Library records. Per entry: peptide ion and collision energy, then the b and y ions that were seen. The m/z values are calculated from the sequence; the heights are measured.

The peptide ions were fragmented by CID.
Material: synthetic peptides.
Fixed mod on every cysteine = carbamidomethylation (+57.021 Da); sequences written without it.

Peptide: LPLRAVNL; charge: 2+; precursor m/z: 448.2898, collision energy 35
391.75(100) = y7^2+
382.74(64) = b7^2+
650.43(41) = b6
685.44(26) = y6
246.14(18) = y2
764.48(15) = b7
782.49(14) = y7
211.14(9) = b2
572.35(6) = y5
480.33(4) = b4
551.37(4) = b5
416.25(3) = y4
132.10(2) = y1
324.23(2) = b3
325.72(2) = b6^2+
345.21(2) = y3
343.22(1) = y6^2+

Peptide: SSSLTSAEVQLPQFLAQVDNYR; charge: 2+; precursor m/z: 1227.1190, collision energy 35
1350.68(100) = y11
1103.56(24) = b11
1463.76(22) = y12
1591.82(19) = y13
865.42(14) = y7
1690.89(10) = y14
978.50(8) = y8
794.38(7) = y6
1125.57(6) = y9
990.47(5) = b10
1588.82(5) = b15
1819.93(5) = y15
1886.99(5) = b18
567.25(4) = y4
666.32(4) = y5
1475.74(4) = b14
452.23(3) = y3
862.42(3) = b9
1659.86(3) = b16
1787.92(3) = b17
763.35(2) = b8
1890.97(2) = y16
1253.63(1) = y10
1328.67(1) = b13
1978.00(1) = y17

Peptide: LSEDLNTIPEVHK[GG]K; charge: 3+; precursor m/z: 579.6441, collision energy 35
768.90(100) = y12^2+
851.47(52) = y6
812.42(50) = y13^2+
704.38(45) = y11^2+
426.24(43) = y6^2+
646.87(14) = y10^2+
558.28(12) = b5
590.33(12) = y9^2+
201.12(10) = b2
533.31(8) = y8^2+
773.37(8) = b7
482.78(7) = y7^2+
445.19(6) = b4
526.31(5) = y3
389.25(4) = y2
625.38(4) = y4
313.19(3) = y4^2+
377.71(3) = y5^2+
672.32(3) = b6
754.42(3) = y5
674.84(2) = b12^2+
795.91(2) = b13^2+
886.45(2) = b8
964.56(2) = y7
330.17(1) = b3

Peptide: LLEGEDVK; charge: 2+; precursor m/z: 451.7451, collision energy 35
490.25(100) = y4
246.18(83) = y2
657.31(71) = b6
413.24(48) = b4
361.21(34) = y3
756.38(22) = b7
338.66(18) = y6^2+
542.28(16) = b5
147.11(11) = y1
356.22(7) = b3
245.63(2) = y4^2+

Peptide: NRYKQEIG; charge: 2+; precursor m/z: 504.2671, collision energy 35
466.75(100) = b7^2+
410.21(26) = b6^2+
562.31(24) = b4
271.15(15) = b2
434.21(15) = b3
690.37(15) = b5
819.41(12) = b6
345.69(10) = b5^2+
189.12(6) = y2
446.22(4) = y4
737.38(4) = y6
281.66(2) = b4^2+
574.32(2) = y5
447.25(1) = y7^2+

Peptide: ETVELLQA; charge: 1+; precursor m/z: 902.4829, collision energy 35
685.38(100) = b6
813.44(99) = b7
572.29(27) = b5
573.32(7) = y5
444.28(4) = y4
459.21(4) = b4
672.39(4) = y6
331.20(2) = y3
330.17(1) = b3

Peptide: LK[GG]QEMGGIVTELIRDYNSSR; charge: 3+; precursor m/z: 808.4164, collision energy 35
1034.51(100) = y18^2+
970.48(95) = y17^2+
840.44(55) = y15^2+
905.96(46) = y16^2+
971.50(20) = b8
626.29(17) = y5
356.23(16) = b2
726.88(13) = y12^2+
484.29(12) = b3
677.34(11) = y11^2+
744.37(11) = b5
783.42(9) = y13^2+
626.82(7) = y10^2+
899.48(6) = b15^2+
562.30(5) = y9^2+
613.33(5) = b4
242.65(3) = b3^2+
741.32(3) = y6
1070.57(3) = b9
1155.58(3) = y19^2+
371.16(2) = y6^2+
486.25(2) = b8^2+
505.75(2) = y8^2+
586.31(2) = b10^2+
841.97(2) = b14^2+
858.41(2) = b7
897.42(2) = y7
981.01(2) = b16^2+
1123.59(2) = y9
1125.07(2) = b19^2+
449.21(1) = y7^2+
650.83(1) = b11^2+
1038.03(1) = b17^2+
1171.61(1) = b10

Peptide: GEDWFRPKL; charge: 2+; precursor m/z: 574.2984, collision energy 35
660.42(100) = y5
791.35(87) = b6
481.27(86) = y7^2+
513.35(64) = y4
423.75(53) = y6^2+
846.50(35) = y6
357.25(34) = y3
508.75(32) = b8^2+
302.10(31) = b3
961.53(28) = y7
545.79(23) = y8^2+
488.18(15) = b4
187.07(14) = b2
635.25(11) = b5
1016.49(10) = b8
444.70(7) = b7^2+
260.20(5) = y2
888.40(3) = b7